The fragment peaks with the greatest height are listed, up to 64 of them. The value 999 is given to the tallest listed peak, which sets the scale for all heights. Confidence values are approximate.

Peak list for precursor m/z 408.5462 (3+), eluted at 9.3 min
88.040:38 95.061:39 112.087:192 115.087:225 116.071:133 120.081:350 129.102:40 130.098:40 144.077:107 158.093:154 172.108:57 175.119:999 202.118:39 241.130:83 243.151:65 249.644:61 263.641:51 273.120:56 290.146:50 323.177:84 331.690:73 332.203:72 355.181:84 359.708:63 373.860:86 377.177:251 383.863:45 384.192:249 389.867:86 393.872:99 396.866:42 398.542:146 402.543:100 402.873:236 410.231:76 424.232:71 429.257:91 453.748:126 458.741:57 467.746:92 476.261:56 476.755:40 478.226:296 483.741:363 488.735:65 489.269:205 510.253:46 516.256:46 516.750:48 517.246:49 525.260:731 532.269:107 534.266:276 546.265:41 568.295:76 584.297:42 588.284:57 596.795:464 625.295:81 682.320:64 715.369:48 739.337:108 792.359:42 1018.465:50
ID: SR[Methyl]GR[Methyl]GGFTSDR, highly likely
Chemical formula: C49H82N20O17 | Monoisotopic mass: 1222.6167 Da | Matched intensity: 54% | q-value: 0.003 | Organism: Homo sapiens | Neutral mass: 1222.617 Da | Stretches of unproven order: S1-R2
Fragment annotation: 175.119 -> y(1); 290.146 -> y(2); 377.177 -> y(3); 478.226 -> y(4); 625.295 -> y(5); 682.320 -> y(6); 739.337 -> y(7); 483.741 -> y(9)²⁺; 158.093 -> b(3)²⁺; 243.151 -> b(4)²⁺; 424.232 -> b(8)²⁺; 467.746 -> b(9)²⁺; 525.260 -> b(10)²⁺; 273.120 -> y(2)-NH3; 241.130 -> b(2)-NH3; 458.741 -> b(9)-H2O²⁺; 516.256 -> b(10)-H2O²⁺; 516.750 -> b(10)-NH3²⁺; 402.543 -> p-H2O³⁺; 402.873 -> p-NH3³⁺; 88.040 -> imm(D); 112.087 -> imm(R-NH3); 120.081 -> imm(F)

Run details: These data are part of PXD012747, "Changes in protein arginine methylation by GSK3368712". Sample origin: Homo sapiens. The digesting enzyme was trypsin. Spectra were acquired by HCD fragmentation.